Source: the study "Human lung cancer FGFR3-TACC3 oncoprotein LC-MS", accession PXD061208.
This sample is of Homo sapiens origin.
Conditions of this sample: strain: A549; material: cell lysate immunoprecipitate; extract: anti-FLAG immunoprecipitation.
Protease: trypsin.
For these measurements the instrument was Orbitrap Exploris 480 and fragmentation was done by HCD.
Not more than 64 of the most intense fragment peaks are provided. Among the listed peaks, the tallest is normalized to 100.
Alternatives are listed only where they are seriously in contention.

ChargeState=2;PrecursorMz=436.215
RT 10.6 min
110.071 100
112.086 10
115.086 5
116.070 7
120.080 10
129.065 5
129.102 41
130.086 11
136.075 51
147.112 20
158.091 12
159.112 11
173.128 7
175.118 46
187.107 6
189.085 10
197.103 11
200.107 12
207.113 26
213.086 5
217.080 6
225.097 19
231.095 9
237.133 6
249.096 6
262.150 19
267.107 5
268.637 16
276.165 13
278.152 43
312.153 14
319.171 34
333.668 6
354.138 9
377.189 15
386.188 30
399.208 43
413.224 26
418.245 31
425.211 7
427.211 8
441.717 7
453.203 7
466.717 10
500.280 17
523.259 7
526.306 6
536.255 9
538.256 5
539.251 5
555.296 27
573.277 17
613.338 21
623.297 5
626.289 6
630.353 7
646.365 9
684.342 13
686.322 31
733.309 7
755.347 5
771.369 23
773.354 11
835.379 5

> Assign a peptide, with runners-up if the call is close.
EESIHTR (99%)

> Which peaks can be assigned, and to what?
110.071 → immonium H
175.118 → y(1)
413.224 → y(3)
613.338 → y(5)
276.165 → y(2)
158.091 → y(1)-NH3
112.086 → immonium R-NH3
231.095 → a(2)
427.211 → p-H2O++
526.306 → y(4)
Probable co-eluting peptide: YGRPPDSHHSR, charge 3, m/z 436.88; its peaks: y(2) 262.150, b(3) 377.189, y(3) 399.208, y(5) 623.297, b(6) 686.322, b(7) 773.354, y(7) 835.379